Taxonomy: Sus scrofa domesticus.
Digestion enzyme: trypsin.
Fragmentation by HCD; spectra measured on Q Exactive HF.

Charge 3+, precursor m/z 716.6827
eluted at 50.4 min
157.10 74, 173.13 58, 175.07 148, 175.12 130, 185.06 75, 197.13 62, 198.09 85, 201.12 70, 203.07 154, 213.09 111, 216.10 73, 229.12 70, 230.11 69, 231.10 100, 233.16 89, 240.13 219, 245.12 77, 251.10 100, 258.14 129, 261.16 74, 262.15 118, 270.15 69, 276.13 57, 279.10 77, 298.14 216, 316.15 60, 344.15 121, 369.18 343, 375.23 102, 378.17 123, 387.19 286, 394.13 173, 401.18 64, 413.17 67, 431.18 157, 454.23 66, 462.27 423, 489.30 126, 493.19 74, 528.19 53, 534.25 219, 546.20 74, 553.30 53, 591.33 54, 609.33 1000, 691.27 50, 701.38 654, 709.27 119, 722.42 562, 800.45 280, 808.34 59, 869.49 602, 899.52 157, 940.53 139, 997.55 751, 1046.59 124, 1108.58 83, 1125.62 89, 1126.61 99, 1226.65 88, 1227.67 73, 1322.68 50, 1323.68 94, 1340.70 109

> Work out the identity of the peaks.
y1 +R = 175.12, y2 +S = 262.15, y3 +L = 375.23, y4 +S = 462.27, y5 +F = 609.33, y6 +L = 722.42, y7 +F = 869.49, y8 +A = 940.53, y9 +G = 997.55, y10 +Q = 1125.62, y11 +T = 1226.65, y12 +N = 1340.70, b2 +DS = 203.07, b3 +L = 316.15, b4 +D = 431.18, b5 +D = 546.20, b6 +Y = 709.27, b7 +V = 808.34, y2-NH3 = 245.12, y5-H2O = 591.33, y10-NH3 = 1108.58, y12-H2O = 1322.68, y12-NH3 = 1323.68, b2-H2O = 185.06, b3-H2O = 298.14, b4-H2O = 413.17, b5-H2O = 528.19, b6-H2O = 691.27, a2 = 175.07, SL-CO internal = 173.13, NT-H2O internal = 198.09, SL internal = 201.12, NT internal = 216.10, LD internal = 229.12, TQ internal = 230.11, FL-CO internal = 233.16, DY-CO internal = 251.10, FL internal = 261.16, GAF internal = 276.13, DY internal = 279.10, LDD internal = 344.15, DYV internal = 378.17, DDY internal = 394.13, NTQG internal = 401.18, DDYV internal = 493.19, y10+i = 1126.61

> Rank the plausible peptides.
DSLDDYVNTQGAFLFSLSR, probability 0.99

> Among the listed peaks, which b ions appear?
b2, b3, b4, b5, b6 and b7.

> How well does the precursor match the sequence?
Calc. m/z 716.6796, error +4.3 ppm.